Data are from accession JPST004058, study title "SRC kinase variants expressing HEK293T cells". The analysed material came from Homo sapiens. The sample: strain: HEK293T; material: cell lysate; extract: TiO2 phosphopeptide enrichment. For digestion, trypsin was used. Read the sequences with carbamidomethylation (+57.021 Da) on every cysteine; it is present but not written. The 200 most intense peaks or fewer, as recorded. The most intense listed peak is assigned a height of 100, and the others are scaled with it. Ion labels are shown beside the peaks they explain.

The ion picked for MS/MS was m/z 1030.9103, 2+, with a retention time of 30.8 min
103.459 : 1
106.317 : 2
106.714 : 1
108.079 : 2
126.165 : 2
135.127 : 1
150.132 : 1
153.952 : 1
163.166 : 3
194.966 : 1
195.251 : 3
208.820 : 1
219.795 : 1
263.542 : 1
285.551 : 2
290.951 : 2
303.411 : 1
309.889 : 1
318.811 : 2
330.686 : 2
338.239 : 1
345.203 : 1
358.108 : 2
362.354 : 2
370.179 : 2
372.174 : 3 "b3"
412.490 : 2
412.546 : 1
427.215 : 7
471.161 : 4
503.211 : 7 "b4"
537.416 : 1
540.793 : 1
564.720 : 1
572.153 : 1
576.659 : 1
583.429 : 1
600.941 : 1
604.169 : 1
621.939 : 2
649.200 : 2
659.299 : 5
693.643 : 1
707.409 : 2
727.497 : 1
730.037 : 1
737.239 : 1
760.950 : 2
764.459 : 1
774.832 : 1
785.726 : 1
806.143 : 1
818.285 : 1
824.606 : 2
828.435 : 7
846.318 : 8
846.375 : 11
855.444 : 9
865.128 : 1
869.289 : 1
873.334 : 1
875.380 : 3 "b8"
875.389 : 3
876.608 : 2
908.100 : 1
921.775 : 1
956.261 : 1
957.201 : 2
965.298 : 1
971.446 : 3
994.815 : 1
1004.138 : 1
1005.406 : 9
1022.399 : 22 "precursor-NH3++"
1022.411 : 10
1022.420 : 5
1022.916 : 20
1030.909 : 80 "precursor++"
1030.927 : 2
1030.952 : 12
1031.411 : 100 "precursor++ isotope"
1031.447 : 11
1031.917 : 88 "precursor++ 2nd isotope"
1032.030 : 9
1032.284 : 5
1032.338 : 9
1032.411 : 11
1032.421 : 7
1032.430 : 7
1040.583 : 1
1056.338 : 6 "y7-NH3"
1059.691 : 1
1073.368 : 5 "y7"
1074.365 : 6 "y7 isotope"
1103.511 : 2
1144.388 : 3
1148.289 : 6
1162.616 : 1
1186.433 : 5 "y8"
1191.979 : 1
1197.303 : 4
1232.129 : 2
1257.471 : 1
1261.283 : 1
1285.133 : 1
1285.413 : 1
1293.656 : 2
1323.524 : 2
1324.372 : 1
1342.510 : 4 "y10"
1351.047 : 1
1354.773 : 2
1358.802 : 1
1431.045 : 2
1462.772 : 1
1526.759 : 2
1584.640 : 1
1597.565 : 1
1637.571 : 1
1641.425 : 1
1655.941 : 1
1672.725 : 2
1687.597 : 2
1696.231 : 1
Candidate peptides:
#1 EELMSEGVIQY(ph)DDHCR, probability 0.90
Modifications: phosphorylation on Y11; Molecular formula: C81H126N23O34PS2; Calculated mass: 2059.8017 Da; Precursor error: +2.1 ppm; Share of listed intensity explained: 51%; Bond coverage: 5 of 15; Protein match: Nucleosome-remodeling factor subunit BPTF (BPTF, Q12830); Protein positions: 379-394